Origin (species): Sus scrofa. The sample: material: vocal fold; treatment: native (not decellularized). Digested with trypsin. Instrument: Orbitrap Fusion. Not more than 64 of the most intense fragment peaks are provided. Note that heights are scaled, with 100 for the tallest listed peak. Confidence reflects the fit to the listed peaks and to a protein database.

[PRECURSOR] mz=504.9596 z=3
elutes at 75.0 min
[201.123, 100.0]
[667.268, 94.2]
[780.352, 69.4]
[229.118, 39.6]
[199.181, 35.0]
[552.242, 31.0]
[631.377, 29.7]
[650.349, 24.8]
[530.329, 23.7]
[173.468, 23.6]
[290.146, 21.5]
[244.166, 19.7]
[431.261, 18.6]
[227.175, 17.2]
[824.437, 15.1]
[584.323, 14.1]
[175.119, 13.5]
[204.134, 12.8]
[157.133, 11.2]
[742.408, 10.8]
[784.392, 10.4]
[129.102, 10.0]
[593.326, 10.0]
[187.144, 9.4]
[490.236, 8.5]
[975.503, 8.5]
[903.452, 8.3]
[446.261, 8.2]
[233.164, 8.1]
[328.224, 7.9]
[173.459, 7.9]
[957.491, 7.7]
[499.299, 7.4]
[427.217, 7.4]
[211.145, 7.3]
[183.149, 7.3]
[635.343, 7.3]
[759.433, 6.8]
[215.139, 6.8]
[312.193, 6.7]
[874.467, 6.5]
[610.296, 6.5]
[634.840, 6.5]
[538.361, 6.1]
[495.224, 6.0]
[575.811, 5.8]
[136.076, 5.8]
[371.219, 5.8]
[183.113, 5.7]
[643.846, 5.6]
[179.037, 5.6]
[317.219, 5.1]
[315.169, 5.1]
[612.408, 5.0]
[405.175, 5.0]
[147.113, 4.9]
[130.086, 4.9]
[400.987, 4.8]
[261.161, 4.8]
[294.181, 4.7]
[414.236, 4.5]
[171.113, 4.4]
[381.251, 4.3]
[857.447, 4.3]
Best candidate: ILTPLTDQTVNLGK (confidence 99%)
PTMs: none
Molecular formula: C67H117N17O22
Calculated monoisotopic mass: 1511.8559 Da
Precursor error: +0.7 ppm
Bonds covered: 11 of 13
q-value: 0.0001
Order taken from the database: P4-L5
Ions assigned:
| m/z | ion |
|---|---|
| 147.113 | y1 +K |
| 204.134 | y2 +G |
| 317.219 | y3 +L |
| 431.261 | y4 +N |
| 530.329 | y5 +V |
| 631.377 | y6 +T |
| 759.433 | y7 +Q |
| 874.467 | y8 +D |
| 975.503 | y9 +T |
| 593.326 | y11++ +PL |
| 643.846 | y12++ +T |
| 227.175 | b2 +IL |
| 328.224 | b3 +T |
| 538.361 | b5 +PL |
| 129.102 | y1-H2O |
| 130.086 | y1-NH3 |
| 414.236 | y4-NH3 |
| 742.408 | y7-NH3 |
| 371.219 | y7-H2O++ |
| 857.447 | y8-NH3 |
| 957.491 | y9-H2O |
| 584.323 | y11-H2O++ |
| 634.840 | y12-H2O++ |
| 635.343 | y12-NH3++ |
| 199.181 | a2 |
| 294.181 | int LTP-H2O |
| 312.193 | int LTP |
| 315.169 | int TVN |
| 427.217 | int PLTD |